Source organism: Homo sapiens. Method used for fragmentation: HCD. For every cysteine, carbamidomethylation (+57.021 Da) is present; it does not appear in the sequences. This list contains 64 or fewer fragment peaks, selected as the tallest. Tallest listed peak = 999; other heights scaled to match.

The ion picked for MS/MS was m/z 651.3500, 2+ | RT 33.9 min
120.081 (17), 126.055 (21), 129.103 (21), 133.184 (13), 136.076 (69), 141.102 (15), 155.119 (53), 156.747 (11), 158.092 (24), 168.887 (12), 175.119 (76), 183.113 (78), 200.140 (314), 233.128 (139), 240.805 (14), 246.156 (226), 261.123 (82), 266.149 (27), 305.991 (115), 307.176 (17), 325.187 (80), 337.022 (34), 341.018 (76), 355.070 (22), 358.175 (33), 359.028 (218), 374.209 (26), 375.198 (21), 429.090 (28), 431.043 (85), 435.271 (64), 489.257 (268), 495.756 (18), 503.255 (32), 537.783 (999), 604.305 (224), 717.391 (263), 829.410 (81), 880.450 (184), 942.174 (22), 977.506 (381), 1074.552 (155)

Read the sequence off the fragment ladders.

The neutral mass of the precursor (m/z 651.3500, 2+) is 1300.685 Da.

We read the y series from the C-terminus, starting from water plus a proton (19.018):
y1 175.119: +156.101 = R
y2 246.156: +71.037 = A
y3 375.198: +129.042 = E
y4 503.255: +128.057 = Q
y5 604.305: +101.050 = T
y6 717.391: +113.086 = L/I
y7 880.450: +163.059 = Y
y8 977.506: +97.056 = P
y9 1074.552: +97.046 = P
Delta (MH+ - last y): 227.14 = tentatively A + R, or L/I + N, or Q + V, order unknown

Reading, N- to C-terminus: <227.14>PPYLTQEAR (unresolved stretches are given as masses). L = Leu or Ile.

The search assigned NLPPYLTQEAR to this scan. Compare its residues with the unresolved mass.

Gap 227.14 -> NL (227.127)
Peptide mass: 1300.678 Da (calculated).

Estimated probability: 99%
Peak labels:
* 175.119 = y1
* 246.156 = y2
* 375.198 = y3
* 503.255 = y4
* 604.305 = y5
* 717.391 = y6
* 880.450 = y7
* 977.506 = y8
* 489.257 = y8^2+
* 1074.552 = y9
* 537.783 = y9^2+
* 325.187 = b3
* 158.092 = y1-NH3
* 358.175 = y3-NH3
* 307.176 = b3-H2O
* 200.140 = a2
* 233.128 = int PY-CO
* 261.123 = int PY
* 374.209 = int PYL
* 136.076 = imm. Y